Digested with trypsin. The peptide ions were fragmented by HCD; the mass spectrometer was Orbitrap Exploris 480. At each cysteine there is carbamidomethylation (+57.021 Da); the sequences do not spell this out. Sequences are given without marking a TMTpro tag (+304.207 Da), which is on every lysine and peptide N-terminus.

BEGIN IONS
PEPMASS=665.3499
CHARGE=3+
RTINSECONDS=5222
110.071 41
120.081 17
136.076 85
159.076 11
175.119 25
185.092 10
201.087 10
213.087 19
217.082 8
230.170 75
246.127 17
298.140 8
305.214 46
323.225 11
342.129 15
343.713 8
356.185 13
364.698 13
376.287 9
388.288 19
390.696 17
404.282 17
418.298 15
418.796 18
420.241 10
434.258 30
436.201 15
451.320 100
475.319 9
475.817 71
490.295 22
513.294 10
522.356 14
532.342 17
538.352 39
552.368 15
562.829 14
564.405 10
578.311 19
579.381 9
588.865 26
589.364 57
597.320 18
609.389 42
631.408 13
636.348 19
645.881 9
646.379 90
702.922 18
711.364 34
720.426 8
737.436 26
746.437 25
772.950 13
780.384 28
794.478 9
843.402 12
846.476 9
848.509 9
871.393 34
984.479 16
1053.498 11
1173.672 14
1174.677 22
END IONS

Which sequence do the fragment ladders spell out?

The precursor m/z of 665.3499 at charge 3+ translates to a neutral mass of 1993.028 Da.

The y series is read from the C-terminus and starts from water plus a proton (19.018):
y1 451.320: +432.302 = K(+304.21)
y2 538.352: +87.032 = S
y3 609.389: +71.037 = A
Remainder from the last y ion to MH+: 1384.65 = residues left unassigned

b ions in order from the N-terminus, measured from a proton (1.007):
b1 434.258: +433.251 = E with the terminal +304.21
b2 597.320: +163.062 = Y
b3 711.364: +114.044 = N
b4 871.393: +160.029 = C(+57.02)
b5 984.479: +113.086 = L/I

Given the precursor mass, the b ion at 984.479 and the y ion at 609.389 break bonds that are 401.17 apart: residues left unassigned

These steps get as far as EYNCL[401.17]ASK, leaving the gaps open. L stands for leucine or isoleucine, which have the same mass.

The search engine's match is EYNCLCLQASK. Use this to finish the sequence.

401.17 Da is C[Carbamidomethyl]LQ, whose residues add up to 401.173.
Calculated mass 1993.026 Da; observed 1993.028 Da.

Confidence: confident
What each peak is: 136.076 is Imm-Y; 305.214 is cleaved tag; 434.258 is b1; 451.320 is y1; 538.352 is y2; 597.320 is b2; 609.389 is y3; 711.364 is b3; 720.426 is y4-NH3; 843.402 is a4; 871.393 is b4; 984.479 is b5